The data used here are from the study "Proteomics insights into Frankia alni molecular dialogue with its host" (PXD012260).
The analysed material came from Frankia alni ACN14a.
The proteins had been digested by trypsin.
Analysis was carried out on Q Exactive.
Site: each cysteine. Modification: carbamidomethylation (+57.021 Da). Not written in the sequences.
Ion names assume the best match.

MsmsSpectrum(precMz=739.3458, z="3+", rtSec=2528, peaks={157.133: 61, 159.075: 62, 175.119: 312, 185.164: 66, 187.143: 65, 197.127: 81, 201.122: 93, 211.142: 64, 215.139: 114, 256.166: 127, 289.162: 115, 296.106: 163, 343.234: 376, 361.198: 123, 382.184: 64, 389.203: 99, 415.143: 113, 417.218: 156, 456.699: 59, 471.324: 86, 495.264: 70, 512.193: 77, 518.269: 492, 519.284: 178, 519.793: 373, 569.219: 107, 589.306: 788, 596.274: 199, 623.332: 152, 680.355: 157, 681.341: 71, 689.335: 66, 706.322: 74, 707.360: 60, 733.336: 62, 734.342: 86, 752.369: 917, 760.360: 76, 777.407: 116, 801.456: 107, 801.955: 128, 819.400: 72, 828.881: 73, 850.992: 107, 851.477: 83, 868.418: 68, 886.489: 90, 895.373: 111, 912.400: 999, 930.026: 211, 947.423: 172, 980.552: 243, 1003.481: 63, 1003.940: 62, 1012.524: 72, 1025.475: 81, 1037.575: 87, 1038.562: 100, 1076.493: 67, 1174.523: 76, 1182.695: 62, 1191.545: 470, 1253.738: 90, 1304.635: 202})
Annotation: 175.12 is y1 | 289.16 is y2 | 382.18 is b3 | 389.20 is b7^2 | 415.14 is int(PSDD) | 417.22 is y3 | 456.70 is y7^2 | 495.26 is b4 | 518.27 is y4 | 589.31 is y5 | 596.27 is b11^2 | 623.33 is b5 | 680.36 is b6 | 733.34 is precursor-H2O^3 | 752.37 is y6 | 777.41 is b7 | 895.37 is y7-NH3 | 912.40 is y7 | 1025.48 is y8 | 1174.52 is b11-NH3 | 1191.55 is b11 | 1304.64 is b12
Peptide matches: {"FPHLQGPPSDDICYATQNR": "99%"}
Modified residues: only the fixed ones | Molecular formula: C96H142N28O31S | Calculated mass: 2215.0117 Da | Error: +1.8 ppm | Cleavages seen: 13 of 18 | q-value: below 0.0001 | Organism: Frankia alni | Order not fixed by the main ion series: F1-H3, P8-D11